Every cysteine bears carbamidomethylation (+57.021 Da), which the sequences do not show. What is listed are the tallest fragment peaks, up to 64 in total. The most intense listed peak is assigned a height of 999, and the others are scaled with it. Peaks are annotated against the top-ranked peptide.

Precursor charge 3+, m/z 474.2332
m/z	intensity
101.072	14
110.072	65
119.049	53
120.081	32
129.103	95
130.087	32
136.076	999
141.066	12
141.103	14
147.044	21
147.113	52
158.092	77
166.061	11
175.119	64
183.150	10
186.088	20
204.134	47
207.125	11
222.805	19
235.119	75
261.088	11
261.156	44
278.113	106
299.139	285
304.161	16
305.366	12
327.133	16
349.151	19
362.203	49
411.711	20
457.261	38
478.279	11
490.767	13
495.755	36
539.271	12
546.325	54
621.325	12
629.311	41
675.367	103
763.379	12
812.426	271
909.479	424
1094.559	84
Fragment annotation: 147.113 = y1+ +K; 204.134 = y2+ +G; 261.156 = y3+ +G; 362.203 = y4+ +T; 546.325 = y6+ +AL; 675.367 = y7+ +E; 812.426 = y8+ +H; 909.479 = y9+ +P; 490.767 = y10++ +A; 1094.559 = y11+ +N; 629.311 = y12++ +Y; 327.133 = b2+ +YY; 129.103 = y1-H2O+; 130.087 = y1-NH3+; 539.271 = y11-NH3++; 299.139 = a2+; 158.092 = internal NA-CO; 186.088 = internal NA; 207.125 = internal PH-CO; 235.119 = internal PH; 278.113 = internal YN; 349.151 = internal YNA; 110.072 = imm. H; 136.076 = imm. Y
First choice: YYNAPHEALTGGK
Probability: 0.99
Also possible: none
Monoisotopic mass: 1419.6783 Da
Explained intensity: 88%
Source protein: Coatomer subunit zeta (BJF96_g1971, A0A2J8E4T5)
Protein's organism: Verticillium dahliae

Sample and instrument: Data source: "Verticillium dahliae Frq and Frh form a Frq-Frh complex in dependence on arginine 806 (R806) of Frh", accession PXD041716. The specimen is from Verticillium dahliae JR2. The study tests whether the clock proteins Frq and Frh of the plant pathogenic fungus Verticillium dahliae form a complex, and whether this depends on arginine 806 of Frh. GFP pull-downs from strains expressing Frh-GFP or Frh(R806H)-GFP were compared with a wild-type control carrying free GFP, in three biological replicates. Proteolysis: trypsin. MS instrument: Q Exactive HF. Where isotope peaks gave a fragment's charge, it was converted to its singly charged m/z.